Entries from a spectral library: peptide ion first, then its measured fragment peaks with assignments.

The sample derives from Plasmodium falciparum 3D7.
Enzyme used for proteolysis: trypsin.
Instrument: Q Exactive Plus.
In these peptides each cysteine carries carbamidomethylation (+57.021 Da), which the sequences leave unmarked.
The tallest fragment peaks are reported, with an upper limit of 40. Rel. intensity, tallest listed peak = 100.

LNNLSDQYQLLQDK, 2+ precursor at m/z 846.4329
101.07, Intensität 5 "Imm-Q"
129.10, Intensität 10 "y1-H2O+"
130.09, Intensität 7 "y1-NH3+"
136.08, Intensität 7 "Imm-Y"
147.11, Intensität 13 "y1+"
183.11, Intensität 14
200.14, Intensität 25 "a2+"
211.11, Intensität 16 "b2-NH3+"
228.13, Intensität 73 "b2+"
229.09, Intensität 19 "int NN"
244.09, Intensität 7 "int DQ"
262.14, Intensität 27 "y2+"
292.13, Intensität 5 "int QY"
297.16, Intensität 5 "int NLS-H2O"
315.17, Intensität 4 "int NLS"
325.15, Intensität 14 "b3-NH3+"
331.13, Intensität 5 "int SDQ"
342.18, Intensität 70 "b3+"
372.19, Intensität 17 "y3-H2O+"
373.17, Intensität 17 "y3-NH3+"
390.20, Intensität 30 "y3+"
393.21, Intensität 10
410.24, Intensität 8
427.27, Intensität 12 "a4+"
455.26, Intensität 10 "b4+"
503.28, Intensität 40 "y4+"
616.37, Intensität 31 "y5+"
727.41, Intensität 7 "y6-NH3+"
735.33, Intensität 7
744.43, Intensität 16 "y6+"
848.42, Intensität 7
907.49, Intensität 28 "y7+"
1018.53, Intensität 11 "y8-NH3+"
1035.55, Intensität 18 "y8+"
1150.58, Intensität 34 "y9+"
1220.58, Intensität 5 "y10-NH3+"
1237.61, Intensität 100 "y10+"
1350.69, Intensität 20 "y11+"
1464.74, Intensität 14 "y12+"
1589.74, Intensität 8
Conf.: firm

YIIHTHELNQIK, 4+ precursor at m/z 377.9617
101.07, Intensität 7 "Imm-Q"
102.06, Intensität 14 "Imm-E"
104.05, Intensität 8
110.07, Intensität 23 "Imm-H"
119.05, Intensität 19
120.08, Intensität 15
129.10, Intensität 26 "y1-H2O+"
130.09, Intensität 24 "y1-NH3+"
136.08, Intensität 100 "Imm-Y"
147.04, Intensität 10
147.11, Intensität 33 "y1+"
166.06, Intensität 6
197.13, Intensität 7
199.18, Intensität 18
203.12, Intensität 10
218.12, Intensität 4
221.13, Intensität 20
239.11, Intensität 12 "int HT"
243.11, Intensität 6 "int NQ"
249.16, Intensität 29 "a2+"
251.15, Intensität 11 "int IH"
260.20, Intensität 10 "y2+"
262.65, Intensität 9
276.16, Intensität 5
277.16, Intensität 10 "b2+"
352.20, Intensität 6 "int IHT"
369.21, Intensität 9
371.23, Intensität 11 "y3-NH3+"
446.26, Intensität 5
447.73, Intensität 7 "b7++"
502.30, Intensität 6 "y4+"
504.27, Intensität 11 "b8++"
524.29, Intensität 5
543.28, Intensität 5
551.30, Intensität 7 "y9-H2O++"
552.29, Intensität 6 "b9-H2O++"
560.30, Intensität 6 "y9++"
560.80, Intensität 6 "y9++ isotope"
618.30, Intensität 5
652.34, Intensität 6
Conf.: firm

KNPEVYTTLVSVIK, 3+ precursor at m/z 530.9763
120.08, Intensität 39
129.10, Intensität 52 "y1-H2O+"
130.09, Intensität 20 "y1-NH3+"
136.08, Intensität 100 "Imm-Y"
147.11, Intensität 26 "y1+"
175.11, Intensität 8
185.09, Intensität 8
185.17, Intensität 9
187.11, Intensität 7 "int VS"
187.14, Intensität 13
199.18, Intensität 58
215.14, Intensität 12 "y4-NH3++"
226.12, Intensität 8 "b2-NH3+"
227.10, Intensität 14 "int PE"
227.18, Intensität 22
244.17, Intensität 10
260.20, Intensität 23 "y2+"
268.17, Intensität 12
276.13, Intensität 11
326.17, Intensität 18 "int PEV"
440.21, Intensität 8 "int NPEV"
446.30, Intensität 24 "y4+"
449.23, Intensität 8
469.24, Intensität 12 "b4+"
489.23, Intensität 9 "int PEVY"
545.37, Intensität 48 "y5+"
551.28, Intensität 15 "b5-NH3+"
558.33, Intensität 21
568.31, Intensität 45 "b5+"
574.39, Intensität 15
658.45, Intensität 32 "y6+"
669.37, Intensität 9
673.46, Intensität 11
686.39, Intensität 14
731.37, Intensität 18 "b6+"
747.39, Intensität 10
759.50, Intensität 27 "y7+"
833.45, Intensität 50
860.56, Intensität 19
947.53, Intensität 8
Conf.: firm